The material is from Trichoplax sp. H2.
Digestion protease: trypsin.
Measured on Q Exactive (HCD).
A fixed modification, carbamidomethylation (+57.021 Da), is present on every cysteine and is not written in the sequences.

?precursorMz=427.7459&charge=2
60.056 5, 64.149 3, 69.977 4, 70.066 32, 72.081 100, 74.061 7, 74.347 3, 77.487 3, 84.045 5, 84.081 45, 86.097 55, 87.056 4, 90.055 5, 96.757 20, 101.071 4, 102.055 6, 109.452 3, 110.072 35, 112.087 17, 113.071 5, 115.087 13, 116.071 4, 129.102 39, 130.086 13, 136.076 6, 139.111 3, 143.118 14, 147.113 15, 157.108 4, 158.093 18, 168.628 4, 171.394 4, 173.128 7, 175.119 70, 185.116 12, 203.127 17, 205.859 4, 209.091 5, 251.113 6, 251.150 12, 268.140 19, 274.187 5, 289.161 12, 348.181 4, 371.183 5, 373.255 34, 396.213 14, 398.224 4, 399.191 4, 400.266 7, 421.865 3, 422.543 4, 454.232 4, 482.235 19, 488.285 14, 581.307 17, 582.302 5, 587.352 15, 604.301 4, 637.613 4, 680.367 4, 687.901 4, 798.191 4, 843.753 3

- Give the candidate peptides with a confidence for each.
  (pyro)-QRVDVVR
Probability: 99%
Close rivals: n/a

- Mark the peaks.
  72.081 → immonium V
175.119 → y1
373.255 → y3
268.140 → b2
482.235 → b4
158.093 → y1-NH3
112.087 → immonium R-NH3
581.307 → b5
587.352 → y5
488.285 → y4
251.113 → b2-NH3
274.187 → y2
84.045 → a1
101.071 → immonium Q
680.367 → b6
157.108 → y1-H2O

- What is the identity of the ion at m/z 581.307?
  m/z 581.307 is b5: the first 5 residues (QRVDV), charge 1+.

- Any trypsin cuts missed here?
  Yes: after R2 (1 in all).

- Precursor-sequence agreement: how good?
  Using the theoretical m/z of 427.7458, one obtains an error of +0.3 ppm.